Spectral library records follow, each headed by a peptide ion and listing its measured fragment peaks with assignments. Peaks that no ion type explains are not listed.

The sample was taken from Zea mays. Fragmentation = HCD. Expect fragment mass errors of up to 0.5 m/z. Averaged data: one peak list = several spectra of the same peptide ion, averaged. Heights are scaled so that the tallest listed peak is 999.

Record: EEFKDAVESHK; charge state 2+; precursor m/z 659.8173
110.19	92	imm(H)
120.14	170	imm(F)
129.18	875	y1-H2O
147.19	200	y1
231.06	217	a2
241.06	97	b2-H2O
259.04	277	b2
266.05	69	y2-H2O
284.07	157	y2
353.13	50	y3-H2O
371.13	199	y3
372.18	56	y3 M+1
457.25	80	y8^2
500.18	144	y4
530.88	355	y9^2
599.24	99	y5
631.21	92	b5-H2O
649.16	56	b5
651.05	999	precursor-H2O^2
670.35	162	y6
671.31	49	y6 M+1
767.38	171	y7-H2O
785.35	470	y7
786.31	173	y7 M+1
913.39	158	y8
1060.54	102	y9
1061.55	68	y9 M+1
Match probability: 99%

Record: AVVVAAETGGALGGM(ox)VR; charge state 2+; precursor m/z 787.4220
143.06	397	a2
171.09	764	b2
175.15	207	y1
242.22	269	a3
270.20	999	b3
274.23	155	y2
369.36	342	b4
440.31	254	b5
478.29	244	y4
511.41	191	b6
535.32	479	y5
536.41	148	y5 M+1
648.49	376	y6
719.50	187	y7
776.50	280	y8
815.52	270	y9-H2O
816.51	371	y9-NH3
817.52	217	y9-NH3 M+1
833.50	741	y9
834.54	195	y9 M+1
934.59	617	y10
935.54	308	y10 M+1
1063.62	500	y11
1064.59	199	y11 M+1
1134.58	659	y12
1135.59	267	y12 M+1
1205.67	542	y13
1206.65	248	y13 M+1
1304.78	174	y14
Match probability: 99%

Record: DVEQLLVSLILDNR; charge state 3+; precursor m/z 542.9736
157.05	110	y1-H2O
175.09	205	y1
187.06	769	a2
197.03	134	b2-H2O
215.06	249	b2
289.09	999	y2
404.03	425	y3
472.12	254	b4
517.17	983	y4
518.20	296	y4 M+1
585.20	322	b5
630.27	823	y5
631.27	250	y5 M+1
698.29	229	b6
743.38	224	y6
830.50	495	y7
831.51	183	y7 M+1
929.47	245	y8
Match probability: 99%

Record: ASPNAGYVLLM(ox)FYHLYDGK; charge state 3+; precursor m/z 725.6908
147.13	191	y1
187.15	248	y2-NH3
204.14	566	y2
228.18	304	a3
319.26	202	y3
482.31	224	y4
595.42	398	y5
651.72	247	y10^2
673.09	301	y17^3
708.61	361	y11^2
732.48	712	y6
733.45	371	y6 M+1
758.11	318	y12^2
839.59	252	y13^2
868.22	368	y14^2
895.58	999	y7
903.55	226	y15^2
960.68	173	y16^2
1042.54	372	y8
1043.52	197	y8 M+1
1189.71	310	y9
1302.71	281	y10
1415.80	238	y11
Match probability: 99%